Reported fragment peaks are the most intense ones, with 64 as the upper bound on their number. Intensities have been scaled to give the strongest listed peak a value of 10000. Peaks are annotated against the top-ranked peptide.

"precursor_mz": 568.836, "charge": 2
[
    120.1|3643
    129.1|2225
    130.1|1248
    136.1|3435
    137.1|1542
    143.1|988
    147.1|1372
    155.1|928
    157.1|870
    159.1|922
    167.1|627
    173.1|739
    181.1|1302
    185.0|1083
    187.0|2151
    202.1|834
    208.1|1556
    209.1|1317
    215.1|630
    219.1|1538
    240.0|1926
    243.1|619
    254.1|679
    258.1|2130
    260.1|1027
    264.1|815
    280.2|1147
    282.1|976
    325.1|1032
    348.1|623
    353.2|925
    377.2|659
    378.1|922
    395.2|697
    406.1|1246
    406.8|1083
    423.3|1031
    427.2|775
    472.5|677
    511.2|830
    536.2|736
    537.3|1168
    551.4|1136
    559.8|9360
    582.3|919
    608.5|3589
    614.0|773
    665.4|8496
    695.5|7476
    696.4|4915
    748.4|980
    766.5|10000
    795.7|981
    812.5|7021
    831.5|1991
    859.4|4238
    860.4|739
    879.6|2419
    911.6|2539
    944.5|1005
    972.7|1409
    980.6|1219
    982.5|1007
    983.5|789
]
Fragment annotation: 395.2 [y3], 551.4 [y5], 608.5 [y6], 695.5 [y7], 766.5 [y8], 879.6 [y9], 980.6 [y10], 157.1 [b2], 258.1 [b3], 167.1 [y1-H2O], 353.2 [b4-H2O], 129.1 [a2], 559.8 [p-H2O 2+]
Suggested sequence: GVTIASGGVLPR[+10.0083]
P(correct): 99%
Modified residues: a heavy SILAC label on R12 | Source protein: Core histone macro-H2A.2 (MACROH2A2, Q9P0M6) | Protein's organism: Homo sapiens | Observed mass: 1135.657 Da | Residues the ladder does not order: G1-V2, G8-V9, L10-R12

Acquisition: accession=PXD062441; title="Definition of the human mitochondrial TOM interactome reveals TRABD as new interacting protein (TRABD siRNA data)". Organism(s): Homo sapiens. Experimental condition: strain: HEK293 Flp-In T-REx; material: whole cell lysate; medium: SILAC DMEM high glucose with 10% dialyzed FBS; time: 72 h after siRNA transfection; silac mix: TRABD siRNA versus non-targeting siRNA. The peptides come from proteins digested with trypsin. Mass spectrometer: Orbitrap Ascend. Fragmentation method: HCD. Expect fragment mass errors of up to 0.5 m/z.